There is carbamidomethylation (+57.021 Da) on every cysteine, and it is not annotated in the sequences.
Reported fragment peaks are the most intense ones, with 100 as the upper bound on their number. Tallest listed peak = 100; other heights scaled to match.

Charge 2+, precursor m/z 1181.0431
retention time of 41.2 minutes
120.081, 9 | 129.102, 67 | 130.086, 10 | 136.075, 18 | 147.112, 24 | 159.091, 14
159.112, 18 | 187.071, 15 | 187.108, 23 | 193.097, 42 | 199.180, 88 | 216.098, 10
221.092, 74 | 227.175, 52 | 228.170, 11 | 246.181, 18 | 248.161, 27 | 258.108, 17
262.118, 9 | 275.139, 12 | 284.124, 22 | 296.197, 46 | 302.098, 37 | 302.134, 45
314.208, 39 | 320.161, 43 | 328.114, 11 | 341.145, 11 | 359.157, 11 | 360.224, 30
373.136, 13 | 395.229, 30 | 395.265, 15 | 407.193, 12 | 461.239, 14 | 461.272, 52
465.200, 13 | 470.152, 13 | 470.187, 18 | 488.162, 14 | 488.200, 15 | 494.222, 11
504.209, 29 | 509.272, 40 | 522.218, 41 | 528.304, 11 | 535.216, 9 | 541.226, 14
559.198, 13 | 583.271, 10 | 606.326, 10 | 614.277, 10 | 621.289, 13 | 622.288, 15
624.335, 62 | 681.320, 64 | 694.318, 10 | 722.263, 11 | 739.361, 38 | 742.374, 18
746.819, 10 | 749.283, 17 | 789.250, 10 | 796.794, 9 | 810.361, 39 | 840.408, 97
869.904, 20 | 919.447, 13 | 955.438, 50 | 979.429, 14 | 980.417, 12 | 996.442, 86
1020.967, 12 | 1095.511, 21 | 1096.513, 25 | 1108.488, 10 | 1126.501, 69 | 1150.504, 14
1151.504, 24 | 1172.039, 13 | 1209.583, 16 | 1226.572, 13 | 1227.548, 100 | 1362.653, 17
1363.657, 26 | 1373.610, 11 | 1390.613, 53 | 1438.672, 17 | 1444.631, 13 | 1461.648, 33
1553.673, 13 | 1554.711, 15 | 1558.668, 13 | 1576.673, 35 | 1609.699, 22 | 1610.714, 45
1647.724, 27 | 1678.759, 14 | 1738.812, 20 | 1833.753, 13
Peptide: LISVDGEADAYTGNN[+0.9840]TDYTNVK
Confidence: 0.95
Modifications: deamidation on N15
Error: +2.6 ppm
Intensity explained: 52%
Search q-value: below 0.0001
Neutral mass: 2360.072 Da
What each peak is: 1227.548 [y11] | 840.408 [y7] | 199.180 [a2] | 1126.501 [y10] | 129.102 [y1-H2O] | 624.335 [y5] | 1390.613 [y12] | 227.175 [b2] | 461.272 [y4] | 955.438 [y8] | 296.197 [b3-H2O] | 302.134 [int SVD] | 314.208 [b3] | 739.361 [y6] | 302.098 [int DGE] | 1576.673 [y14] | 1461.648 [y13] | 360.224 [y3] | 1647.724 [y15] | 147.112 [y1] | 187.108 [int SV] | 284.124 [int SVD-H2O] | 136.075 [Imm-Y] | 159.112 [int SV-CO] | 246.181 [y2] | 258.108 [int GEA] | 395.265 [b4-H2O] | 187.071 [int GE] | 1444.631 [y13-NH3] | 1558.668 [y14-H2O] | 373.136 [int DGEA] | 1172.039 [parent-H2O++] | 228.170 [y2-H2O] | 359.157 [int SVDG] | 528.304 [b5] | 216.098 [int TN] | 1108.488 [y10-H2O] | 614.277 [y11++] | 130.086 [y1-NH3] | 606.326 [y5-H2O]

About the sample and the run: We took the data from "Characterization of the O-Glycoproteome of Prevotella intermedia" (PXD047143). The biological material was derived from Prevotella intermedia ATCC 25611 = DSM 20706. Experimental condition: strain: ATCC 25611. Proteins were cut into peptides with trypsin. Acquisition instrument: Orbitrap Fusion Lumos.